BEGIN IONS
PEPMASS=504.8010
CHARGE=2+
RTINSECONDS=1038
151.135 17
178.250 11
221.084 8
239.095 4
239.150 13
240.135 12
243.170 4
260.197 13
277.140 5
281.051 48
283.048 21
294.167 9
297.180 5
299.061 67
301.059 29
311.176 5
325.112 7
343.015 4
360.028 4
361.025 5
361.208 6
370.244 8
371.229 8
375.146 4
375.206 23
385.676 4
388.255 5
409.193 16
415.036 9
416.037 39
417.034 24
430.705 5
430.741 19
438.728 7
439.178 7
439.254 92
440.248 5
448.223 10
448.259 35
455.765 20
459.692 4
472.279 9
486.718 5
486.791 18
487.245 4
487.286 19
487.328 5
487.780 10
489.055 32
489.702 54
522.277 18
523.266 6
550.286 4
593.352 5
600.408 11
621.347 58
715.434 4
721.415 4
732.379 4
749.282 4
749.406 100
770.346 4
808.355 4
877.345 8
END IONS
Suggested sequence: HRDIVQKL [firm]
Chemical formula: C44H77N15O12
Precursor error: -0.2 ppm
Share of listed intensity explained: 40%
Cleavages seen: 6 of 7
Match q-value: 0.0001
Source protein: Scaffold protein ILK (ILK, Q13418)
Labelled peaks: y2-NH3 (243.17); y2 (260.20); b2-NH3 (277.14); b2 (294.17); b5^2+ (311.18); y3-H2O (370.24); y3-NH3 (371.23); b6^2+ (375.21); y3 (388.26); b3 (409.19); b7-NH3^2+ (430.74); b7^2+ (439.25); y4 (487.33); b4 (522.28); a5 (593.35); y5 (600.41); b5 (621.35); y6 (715.43); a6 (721.42); b6-NH3 (732.38); b6 (749.41)

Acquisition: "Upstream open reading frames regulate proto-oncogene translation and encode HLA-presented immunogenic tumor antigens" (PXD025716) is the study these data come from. The analysed material came from Homo sapiens. Recorded for this sample: material: CD34-enriched hematopoietic progenitor cells from mobilized blood; clinical group: benign (no hematological malignancy); extract: HLA class I peptides (W6/32 immunoaffinity); method: nano-LC-MS/MS, Orbitrap Fusion Lumos, CID, positive. Measurement was carried out with no protease digestion. Fragmentation by CID.